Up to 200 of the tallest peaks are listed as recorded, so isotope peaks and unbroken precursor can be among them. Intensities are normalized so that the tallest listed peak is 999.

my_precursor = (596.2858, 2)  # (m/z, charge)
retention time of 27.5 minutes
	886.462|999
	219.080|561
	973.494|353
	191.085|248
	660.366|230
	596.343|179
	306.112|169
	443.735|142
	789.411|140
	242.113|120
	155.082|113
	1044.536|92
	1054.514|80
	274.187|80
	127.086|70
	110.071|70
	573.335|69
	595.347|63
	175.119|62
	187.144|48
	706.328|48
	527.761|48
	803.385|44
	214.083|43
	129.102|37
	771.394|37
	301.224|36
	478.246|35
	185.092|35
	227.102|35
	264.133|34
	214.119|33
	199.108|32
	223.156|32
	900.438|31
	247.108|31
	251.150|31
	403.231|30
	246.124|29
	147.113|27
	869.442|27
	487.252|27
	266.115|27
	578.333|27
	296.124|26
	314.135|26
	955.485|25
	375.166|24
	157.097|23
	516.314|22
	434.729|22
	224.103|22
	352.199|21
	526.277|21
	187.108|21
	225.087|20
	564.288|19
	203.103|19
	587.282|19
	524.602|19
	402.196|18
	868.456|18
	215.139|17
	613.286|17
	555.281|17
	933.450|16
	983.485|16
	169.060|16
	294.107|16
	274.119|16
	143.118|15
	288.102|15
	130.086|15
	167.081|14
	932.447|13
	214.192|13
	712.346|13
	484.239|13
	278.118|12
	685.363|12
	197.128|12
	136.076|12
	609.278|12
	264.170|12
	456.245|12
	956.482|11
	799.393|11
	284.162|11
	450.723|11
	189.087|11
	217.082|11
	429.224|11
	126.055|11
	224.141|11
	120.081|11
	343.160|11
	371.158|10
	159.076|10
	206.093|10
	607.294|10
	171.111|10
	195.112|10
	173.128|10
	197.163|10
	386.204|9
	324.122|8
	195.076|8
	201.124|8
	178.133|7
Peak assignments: 143.118 internal GL-CO, 155.082 b2-CH4SO, 157.097 internal SP-CO, 159.076 internal AS, 167.081 internal SP-H2O, 171.111 internal GL, 175.119 y1, 185.092 internal SP, 189.087 internal ES-CO, 191.085 a2, 199.108 internal PE-CO, 217.082 internal ES, 219.080 b2, 227.102 internal PE, 242.113 b3-CH4SO, 274.187 y2, 278.118 a3, 288.102 b3-H2O, 296.124 internal SPE-H2O, 306.112 b3, 314.135 internal SPE, 371.158 internal PESG, 386.204 y3-NH3, 403.231 y3, 434.729 y8-H2O++, 443.735 y8++, 478.246 y9-H2O++, 484.239 internal PESGL, 487.252 y9++, 516.314 y4, 564.288 p-CH4SO++, 573.335 y5, 587.282 p-H2O++, 613.286 internal PESGLE, 660.366 y6, 771.394 y7-H2O, 789.411 y7, 868.456 y8-H2O, 869.442 y8-NH3, 886.462 y8, 955.485 y9-H2O, 956.482 y9-H2O iso1, 973.494 y9, 1044.536 y10
Best hit: M[Oxidation]ASPESGLEVR 0.99
Modifications: oxidation on M1; Molecular formula: C48H82N14O19S; Monoisotopic mass: 1190.5601 Da; Mass error: -2.6 ppm; Intensity explained: 71%; Bonds covered: 10 of 10; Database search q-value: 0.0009; Protein match: Segment polarity protein dishevelled homolog DVL-3 (DVL3, Q92997); Location: 419-429; Measured neutral mass: 1190.557 Da; Cleavage: one end was not made by the enzyme

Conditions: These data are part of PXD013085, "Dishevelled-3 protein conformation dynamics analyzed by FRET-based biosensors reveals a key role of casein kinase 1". Species: Homo sapiens. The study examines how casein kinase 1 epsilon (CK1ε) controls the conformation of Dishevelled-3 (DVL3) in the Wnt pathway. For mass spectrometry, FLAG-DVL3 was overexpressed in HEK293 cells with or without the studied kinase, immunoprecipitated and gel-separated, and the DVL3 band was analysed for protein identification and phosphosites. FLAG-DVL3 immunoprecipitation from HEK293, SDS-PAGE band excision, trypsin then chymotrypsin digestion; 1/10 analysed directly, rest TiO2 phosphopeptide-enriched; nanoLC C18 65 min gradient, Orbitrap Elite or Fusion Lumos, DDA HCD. The sample: strain: HEK293; material: immunoprecipitated FLAG-DVL3 gel band from cells; genotype: FLAG-DVL3 overexpression; extract: in-gel trypsin/chymotrypsin digest, unenriched; method: nanoLC-MS/MS DDA HCD, 65 min gradient. Digestion protease: trypsin. The technique used to fragment the peptides was HCD.